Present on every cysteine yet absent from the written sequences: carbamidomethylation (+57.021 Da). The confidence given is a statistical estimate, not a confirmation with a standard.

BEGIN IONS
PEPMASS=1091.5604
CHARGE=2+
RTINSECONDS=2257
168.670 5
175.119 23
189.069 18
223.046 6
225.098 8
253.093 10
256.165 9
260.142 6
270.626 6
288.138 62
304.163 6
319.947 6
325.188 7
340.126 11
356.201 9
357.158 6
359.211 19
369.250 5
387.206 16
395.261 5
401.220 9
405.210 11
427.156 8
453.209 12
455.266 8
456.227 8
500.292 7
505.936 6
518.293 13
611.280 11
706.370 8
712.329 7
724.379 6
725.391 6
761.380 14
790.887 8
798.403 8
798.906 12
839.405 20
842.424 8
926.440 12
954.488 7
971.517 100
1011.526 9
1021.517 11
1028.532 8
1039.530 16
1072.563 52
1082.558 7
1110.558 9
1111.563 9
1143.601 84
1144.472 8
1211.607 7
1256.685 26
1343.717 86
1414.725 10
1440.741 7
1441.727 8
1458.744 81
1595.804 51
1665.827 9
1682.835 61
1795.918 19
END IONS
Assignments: y1 at 175.119, b2 at 189.069, SH internal at 225.098, HD internal at 253.093, GVV internal at 256.165, a3 at 260.142, b3 at 288.138, y2 at 304.163, PIN internal at 325.188, SHD internal at 340.126, a4 at 359.211, GVVL internal at 369.250, b4 at 387.206, y3 at 405.210, SHDS internal at 427.156, LSHD internal at 453.209, b5 at 500.292, y4 at 518.293, b7-H2O at 706.370, b7 at 724.379, y6 at 761.380, y14++ at 798.403, y14++ M+1 at 798.906, b8 at 839.405, b9 at 926.440, y8-NH3 at 954.488, y8 at 971.517, a10 at 1011.526, b10-H2O at 1021.517, b10 at 1039.530, y9 at 1072.563, parent-H2O++ at 1082.558, b11 at 1110.558, b11 M+1 at 1111.563, y10 at 1143.601, b12 at 1211.607, y11 at 1256.685, y12 at 1343.717, y13-H2O at 1440.741, y13-NH3 at 1441.727, y13 at 1458.744, y14 at 1595.804, y15 at 1682.835, y16 at 1795.918
Top candidate: MGVVLSHDSLATPINEITER
P(correct): 99%
Also possible: -
Mods: none; Molecular formula: C93H156N26O32S; Calculated mass: 2181.1100 Da; Intensity explained: 87%; Protein match: Formate-dependent phosphoribosylglycinamide formyltransferase (purT, A5FJ49); Residues: 355-374; Protein's organism: Flavobacterium johnsoniae; Order taken from the database: M1-G2, P13-I14, N15-E16

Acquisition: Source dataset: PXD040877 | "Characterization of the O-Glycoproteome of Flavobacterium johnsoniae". Origin (species): Flavobacterium johnsoniae UW101. Sample conditions: strain: UW101; extract: SDS-PAGE gel bands, trypsin digest. Digestion: trypsin. Spectra were acquired on Orbitrap Fusion Lumos.